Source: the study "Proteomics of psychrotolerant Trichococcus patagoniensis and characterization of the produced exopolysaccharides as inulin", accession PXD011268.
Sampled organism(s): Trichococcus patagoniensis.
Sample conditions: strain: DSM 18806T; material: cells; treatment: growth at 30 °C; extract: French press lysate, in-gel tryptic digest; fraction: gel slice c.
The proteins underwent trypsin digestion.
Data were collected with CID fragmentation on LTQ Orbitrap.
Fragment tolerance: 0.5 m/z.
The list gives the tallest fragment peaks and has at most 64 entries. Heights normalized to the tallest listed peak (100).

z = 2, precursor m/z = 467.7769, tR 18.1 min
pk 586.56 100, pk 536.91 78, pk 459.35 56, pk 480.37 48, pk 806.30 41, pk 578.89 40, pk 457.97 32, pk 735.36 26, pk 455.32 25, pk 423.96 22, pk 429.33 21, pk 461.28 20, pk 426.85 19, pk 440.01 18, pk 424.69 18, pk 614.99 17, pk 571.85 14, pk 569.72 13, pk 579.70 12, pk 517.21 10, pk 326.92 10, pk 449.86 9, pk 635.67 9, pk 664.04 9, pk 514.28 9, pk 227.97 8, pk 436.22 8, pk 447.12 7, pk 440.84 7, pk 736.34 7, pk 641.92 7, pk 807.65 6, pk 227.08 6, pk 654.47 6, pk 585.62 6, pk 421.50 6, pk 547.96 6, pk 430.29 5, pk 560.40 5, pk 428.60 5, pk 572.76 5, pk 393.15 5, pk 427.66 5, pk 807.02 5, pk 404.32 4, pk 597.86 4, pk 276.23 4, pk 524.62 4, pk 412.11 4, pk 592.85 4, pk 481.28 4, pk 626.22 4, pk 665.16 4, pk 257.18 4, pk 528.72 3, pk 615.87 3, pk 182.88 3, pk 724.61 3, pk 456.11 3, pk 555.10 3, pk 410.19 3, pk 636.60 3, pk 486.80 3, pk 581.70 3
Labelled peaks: b2-NH3 = 182.88 | y2 = 276.23 | y4 = 517.21 | y5 = 664.04 | y5 M+1 = 665.16 | y6 = 735.36 | y6 M+1 = 736.34 | y7 = 806.30
Possible peptides:
1. KAAFQITR: 0.90
Modifications: none; Molecular formula: C42H71N13O11; Calculated mass: 933.5396 Da; Matched intensity: 12%; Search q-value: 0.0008; Organism: Trichococcus patagoniensis